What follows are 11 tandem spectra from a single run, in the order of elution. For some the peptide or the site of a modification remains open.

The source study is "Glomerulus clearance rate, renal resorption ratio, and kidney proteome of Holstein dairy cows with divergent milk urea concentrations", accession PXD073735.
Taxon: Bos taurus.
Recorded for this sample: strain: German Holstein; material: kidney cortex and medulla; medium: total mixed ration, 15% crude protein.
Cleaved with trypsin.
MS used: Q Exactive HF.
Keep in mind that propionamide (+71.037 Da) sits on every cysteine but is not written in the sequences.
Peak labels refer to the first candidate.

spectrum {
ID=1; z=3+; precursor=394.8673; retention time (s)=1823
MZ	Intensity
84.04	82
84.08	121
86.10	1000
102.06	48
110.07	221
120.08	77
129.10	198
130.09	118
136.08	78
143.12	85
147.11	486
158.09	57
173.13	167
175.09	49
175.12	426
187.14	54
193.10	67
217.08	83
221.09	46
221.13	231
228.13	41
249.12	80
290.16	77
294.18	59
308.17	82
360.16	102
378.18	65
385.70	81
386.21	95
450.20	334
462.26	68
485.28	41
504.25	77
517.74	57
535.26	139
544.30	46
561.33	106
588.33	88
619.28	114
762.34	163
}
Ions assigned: y1 = 175.12, y4 = 504.25, y5 = 619.28, y6 = 762.34, y7++ = 450.20, y9++ = 535.26, y1-NH3 = 158.09, a2 = 143.12, GIH internal = 308.17, Imm-Q-NH3 = 84.04, Imm-L/I = 86.10, Imm-H = 110.07
Best hit: LGIHE(me)DSQNR 90%
Elemental formula: C48H79N17O18
Precursor error: +1.0 ppm
Share of listed intensity explained: 50%
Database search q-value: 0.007

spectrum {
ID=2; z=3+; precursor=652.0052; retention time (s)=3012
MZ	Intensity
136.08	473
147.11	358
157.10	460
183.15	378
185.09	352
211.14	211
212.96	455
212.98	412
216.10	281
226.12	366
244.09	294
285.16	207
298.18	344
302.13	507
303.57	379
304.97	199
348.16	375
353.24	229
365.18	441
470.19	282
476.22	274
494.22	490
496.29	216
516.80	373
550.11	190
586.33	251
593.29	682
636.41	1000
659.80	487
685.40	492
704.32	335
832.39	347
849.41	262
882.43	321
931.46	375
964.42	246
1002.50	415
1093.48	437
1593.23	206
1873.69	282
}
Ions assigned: y1 = 147.11, y2 = 365.18, y3 = 494.22, y4 = 593.29, y6 = 849.41, y8 = 1093.48, y10++ = 659.80, b2 = 185.09, b3 = 298.18, b6 = 636.41, y2-NH3 = 348.16, y3-H2O = 476.22, y5-NH3 = 704.32, y6-NH3 = 832.39, a2 = 157.10, PL-CO internal = 183.15, PL internal = 211.14, DQ-CO internal = 216.10, PQ internal = 226.12, DQ internal = 244.09, PQED internal = 470.19
Best hit: SPLKPLPQEDQQVEW(diox)K 90%
Elemental formula: C87H136N22O29
Precursor error: +4.8 ppm
Share of listed intensity explained: 58%
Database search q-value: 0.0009

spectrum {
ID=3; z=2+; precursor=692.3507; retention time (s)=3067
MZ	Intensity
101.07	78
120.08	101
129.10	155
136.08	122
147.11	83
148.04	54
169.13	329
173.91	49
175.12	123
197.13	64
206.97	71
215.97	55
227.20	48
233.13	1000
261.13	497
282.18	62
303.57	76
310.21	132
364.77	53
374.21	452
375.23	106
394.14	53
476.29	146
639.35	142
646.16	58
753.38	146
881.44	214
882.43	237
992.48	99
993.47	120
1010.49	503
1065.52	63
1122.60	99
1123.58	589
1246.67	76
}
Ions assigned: y1 = 175.12, y3 = 375.23, y4 = 476.29, y5 = 639.35, y6 = 753.38, y7 = 882.43, y8 = 1010.49, y9 = 1123.58, b2 = 261.13, b3 = 374.21, y8-H2O = 992.48, y8-NH3 = 993.47, b2-CH4SO = 197.13, b3-CH4SO = 310.21, a2 = 233.13, Imm-Q = 101.07, Imm-Y = 136.08
Best hit: M(ox)ILQQ(deam)NYTSLR 80% or M(ox)ILQ(deam)QNYTSLR 15% or M(ox)ILQQN(deam)YTSLR 5%
Too few site-determining ions to place the modification firmly.

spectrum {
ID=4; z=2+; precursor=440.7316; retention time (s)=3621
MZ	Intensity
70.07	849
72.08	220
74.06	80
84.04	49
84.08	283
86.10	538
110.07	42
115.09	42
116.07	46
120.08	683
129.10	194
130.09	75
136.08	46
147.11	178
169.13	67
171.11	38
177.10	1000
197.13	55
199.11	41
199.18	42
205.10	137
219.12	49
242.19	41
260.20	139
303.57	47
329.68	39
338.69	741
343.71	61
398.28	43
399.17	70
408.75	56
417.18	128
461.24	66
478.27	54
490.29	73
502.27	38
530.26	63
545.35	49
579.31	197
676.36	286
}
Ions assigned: y1 = 147.11, y2 = 260.20, y3 = 478.27, y4 = 579.31, y5 = 676.36, y5++ = 338.69, b2 = 205.10, y1-H2O = 129.10, y1-NH3 = 130.09, y2-H2O = 242.19, y3-NH3 = 461.24, y5-H2O++ = 329.68, a2 = 177.10, PT-CO internal = 171.11, PT internal = 199.11, PTW(diox)-H2O internal = 399.17, PTW(diox) internal = 417.18, PTW(diox)L internal = 530.26, Imm-P = 70.07, Imm-T = 74.06, Imm-K-NH3 = 84.08, Imm-L/I = 86.10, Imm-F = 120.08
Best hit: GFPTW(diox)LK 90%
Elemental formula: C43H61N9O11
Precursor error: -0.5 ppm
Share of listed intensity explained: 85%
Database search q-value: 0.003

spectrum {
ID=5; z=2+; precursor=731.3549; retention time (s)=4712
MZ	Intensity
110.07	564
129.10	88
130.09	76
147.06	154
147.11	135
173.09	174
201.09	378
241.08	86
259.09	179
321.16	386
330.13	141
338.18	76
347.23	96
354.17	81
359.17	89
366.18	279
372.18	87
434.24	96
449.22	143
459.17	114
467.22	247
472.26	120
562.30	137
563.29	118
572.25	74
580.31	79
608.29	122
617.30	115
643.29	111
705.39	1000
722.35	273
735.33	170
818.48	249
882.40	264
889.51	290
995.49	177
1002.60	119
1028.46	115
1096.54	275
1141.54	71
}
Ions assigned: y1 = 147.11, y2 = 321.16, y3 = 434.24, y4 = 563.29, y6 = 735.33, y7 = 882.40, y8 = 995.49, y9 = 1096.54, y10++ = 617.30, b3 = 366.18, b4 = 467.22, b5 = 580.31, b9 = 1028.46, b10 = 1141.54, y1-H2O = 129.10, y1-NH3 = 130.09, y10-H2O++ = 608.29, b4-H2O = 449.22, b5-H2O = 562.30, a3 = 338.18, parent-H2O++ = 722.35, Imm-H = 110.07
Best hit: (fo)-SLHTLFGDELCK 85%
Elemental formula: C64H100N16O21S
Precursor error: -1.2 ppm
Share of listed intensity explained: 53%
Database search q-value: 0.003

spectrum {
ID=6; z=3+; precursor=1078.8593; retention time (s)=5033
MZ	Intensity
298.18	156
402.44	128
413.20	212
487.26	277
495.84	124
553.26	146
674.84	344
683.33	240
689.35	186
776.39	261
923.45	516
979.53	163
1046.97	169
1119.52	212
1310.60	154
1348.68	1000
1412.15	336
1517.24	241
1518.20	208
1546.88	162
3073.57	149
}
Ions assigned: y5 = 487.26, y7 = 689.35, y8 = 776.39, y9 = 923.45, y14 = 1348.68, y14++ = 674.84, b3 = 298.18, PISD internal = 413.20
Best hit: TVPISDAAQLPHDYCTTPGGTLFSTTPGGTR with an M+2 precursor 50% or TVPISDAAQ(deam)LPHDYCTTPGGTLFSTTPGGTR with an M+1 precursor 5%
The 1 Da shift has two readings: isotope or deamidation.

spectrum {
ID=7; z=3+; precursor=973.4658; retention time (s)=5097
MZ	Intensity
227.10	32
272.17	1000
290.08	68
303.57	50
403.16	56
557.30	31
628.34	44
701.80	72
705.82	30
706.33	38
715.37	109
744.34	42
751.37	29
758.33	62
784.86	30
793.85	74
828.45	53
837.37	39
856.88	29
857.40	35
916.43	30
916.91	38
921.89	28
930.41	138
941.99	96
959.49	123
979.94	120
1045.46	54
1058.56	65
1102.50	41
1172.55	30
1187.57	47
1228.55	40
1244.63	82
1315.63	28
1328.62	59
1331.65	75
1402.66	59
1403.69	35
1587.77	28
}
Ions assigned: y2 = 272.17, y5 = 557.30, y6 = 628.34, y7 = 715.37, y8 = 828.45, y9 = 959.49, y10 = 1058.56, y12 = 1244.63, y13 = 1331.65, b2 = 290.08, b3 = 403.16, b10 = 1228.55, b11++ = 701.80, b12++ = 758.33, b13++ = 793.85, b14++ = 837.37, b16++ = 930.41, b17++ = 979.94, b18++ = 1045.46, b13-H2O++ = 784.86, b15-H2O++ = 856.88
Best hit: CDLSYLHTSHCLASGEVMISALGDPR with an M+1 precursor 99%
Elemental formula: C123H197N35O41S3
Share of listed intensity explained: 75%
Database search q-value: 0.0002

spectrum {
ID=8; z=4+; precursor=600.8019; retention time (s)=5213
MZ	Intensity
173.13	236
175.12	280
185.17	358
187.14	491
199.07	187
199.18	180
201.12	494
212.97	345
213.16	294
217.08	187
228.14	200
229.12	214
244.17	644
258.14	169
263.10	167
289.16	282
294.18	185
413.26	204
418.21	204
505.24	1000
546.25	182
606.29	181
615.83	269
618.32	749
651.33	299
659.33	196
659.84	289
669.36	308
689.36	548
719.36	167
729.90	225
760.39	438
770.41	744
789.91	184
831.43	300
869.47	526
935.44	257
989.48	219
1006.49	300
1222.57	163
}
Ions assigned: y1 = 175.12, y2 = 289.16, y3 = 418.21, y4 = 505.24, y5 = 618.32, y6 = 689.36, y7 = 760.39, y8 = 831.43, y10 = 989.48, b5 = 606.29, b6 = 719.36, b8 = 935.44, b9 = 1006.49, b11-H2O = 1222.57, SVA internal = 258.14
Best hit: KNFESLSEAFSVASAAAALSENR with an M+1 precursor 99%
Elemental formula: C103H163N29O37
Share of listed intensity explained: 41%
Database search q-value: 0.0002

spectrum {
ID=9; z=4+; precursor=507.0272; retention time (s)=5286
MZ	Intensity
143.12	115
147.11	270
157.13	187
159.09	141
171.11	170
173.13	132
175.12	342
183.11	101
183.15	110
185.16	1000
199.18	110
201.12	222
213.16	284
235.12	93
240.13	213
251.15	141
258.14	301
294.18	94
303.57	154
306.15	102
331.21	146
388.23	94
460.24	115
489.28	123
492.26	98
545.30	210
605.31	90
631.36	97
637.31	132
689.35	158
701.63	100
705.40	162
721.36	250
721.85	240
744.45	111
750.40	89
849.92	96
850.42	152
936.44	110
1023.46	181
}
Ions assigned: y1 = 147.11, y8 = 936.44, y9 = 1023.46, y11++ = 637.31, y13++ = 721.36, y16++ = 849.92, b2 = 213.16, y11-CH4SO++ = 605.31, y13-CH4SO++ = 689.35, a2 = 185.16, IGS-H2O internal = 240.13, IGS internal = 258.14, PAH internal = 306.15, y16++ M+1 = 850.42
Best hit: LVIGSLPAHLSPHM(ox)FGGFK with an M+1 precursor 85%
Elemental formula: C95H146N24O23S
Share of listed intensity explained: 47%
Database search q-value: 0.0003

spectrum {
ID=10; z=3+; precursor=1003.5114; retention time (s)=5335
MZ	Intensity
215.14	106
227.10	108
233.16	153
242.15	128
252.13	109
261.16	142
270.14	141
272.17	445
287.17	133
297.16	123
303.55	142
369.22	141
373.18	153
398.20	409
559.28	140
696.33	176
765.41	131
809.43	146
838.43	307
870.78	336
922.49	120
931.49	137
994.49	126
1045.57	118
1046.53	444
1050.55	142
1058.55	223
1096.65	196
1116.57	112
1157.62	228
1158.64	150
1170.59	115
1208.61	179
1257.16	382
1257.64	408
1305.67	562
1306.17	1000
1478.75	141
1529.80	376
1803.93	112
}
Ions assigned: y2 = 272.17, y5 = 559.28, y6 = 696.33, y7 = 809.43, y9 = 1050.55, y16 = 1803.93, y22++ = 1208.61, y23++ = 1257.16, y24++ = 1305.67, b3 = 270.14, b4 = 398.20, b3-H2O = 252.13, a3 = 242.15, PAQ internal = 297.16, y24++ M+1 = 1306.17
Best hit: TPAQPPPETGDLPTIEEALQIIHSAEPR with an M+1 precursor 85%
Elemental formula: C132H211N35O45
Share of listed intensity explained: 47%
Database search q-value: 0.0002

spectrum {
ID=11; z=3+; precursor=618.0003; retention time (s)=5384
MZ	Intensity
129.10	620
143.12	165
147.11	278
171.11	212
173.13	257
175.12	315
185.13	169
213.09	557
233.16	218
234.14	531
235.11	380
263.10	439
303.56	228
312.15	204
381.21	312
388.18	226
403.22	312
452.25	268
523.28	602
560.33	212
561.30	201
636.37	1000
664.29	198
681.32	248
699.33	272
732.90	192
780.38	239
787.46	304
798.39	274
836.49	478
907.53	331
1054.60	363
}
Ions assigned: y1 = 147.11, y2 = 234.14, y3 = 381.21, y4 = 452.25, y5 = 523.28, y6 = 636.37, y8 = 836.49, y9 = 907.53, y10 = 1054.60, y14++ = 732.90, b4 = 388.18, b7 = 699.33, b8 = 798.39, y1-H2O = 129.10, b7-H2O = 681.32, b8-H2O = 780.38, LA internal = 185.13, PD internal = 213.09, FS internal = 235.11, PDV internal = 312.15
Best hit: ASQTPDVVFASILAAFSK 99%
Elemental formula: C85H134N20O26
Precursor error: +0.7 ppm
Share of listed intensity explained: 71%
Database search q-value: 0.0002